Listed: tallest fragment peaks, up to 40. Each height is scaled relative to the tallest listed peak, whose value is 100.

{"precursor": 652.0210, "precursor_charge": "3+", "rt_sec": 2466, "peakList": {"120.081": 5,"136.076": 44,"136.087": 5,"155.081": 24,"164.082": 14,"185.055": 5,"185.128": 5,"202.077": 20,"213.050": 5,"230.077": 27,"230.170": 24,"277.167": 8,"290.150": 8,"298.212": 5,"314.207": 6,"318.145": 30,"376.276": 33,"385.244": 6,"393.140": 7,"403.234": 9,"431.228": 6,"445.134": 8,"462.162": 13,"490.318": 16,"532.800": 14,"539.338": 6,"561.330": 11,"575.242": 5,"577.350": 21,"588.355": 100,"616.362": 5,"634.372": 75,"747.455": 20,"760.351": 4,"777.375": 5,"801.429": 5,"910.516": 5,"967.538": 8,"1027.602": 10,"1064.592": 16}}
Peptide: DNYSLLAIPGYLGSNK[TMT6plex], toss-up, 50%; else DNYSILAIPGYLGSNK[TMT6plex], toss-up, 50%
Mass alone cannot separate the I and L versions.
Precursor neutral mass: 1953.041 Da
Peak identities for the leading candidate: 634.372 = y4, 136.076 = imm(Y), 376.276 = y1, 318.145 = int. PGY, 230.077 = b2, 155.081 = int. PG, 230.170 = whole tag, 577.350 = y3, 747.455 = y5, 1064.592 = y8, 490.318 = y2, 532.800 = y8^2, 462.162 = b4-H2O, 967.538 = y7, 393.140 = b3, 314.207 = int. SLL, 385.244 = int. SLLA, 431.228 = int. IPGY, 616.362 = y4-H2O, 575.242 = b5-H2O, 185.128 = int. LA, 298.212 = int. LLA, 910.516 = y6, 213.050 = b2-NH3, 777.375 = b7, 760.351 = b7-NH3

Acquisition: Source organism: Chryseobacterium sp. P567. Digest: trypsin. Which instrument and fragmentation? Orbitrap Exploris 480 and HCD.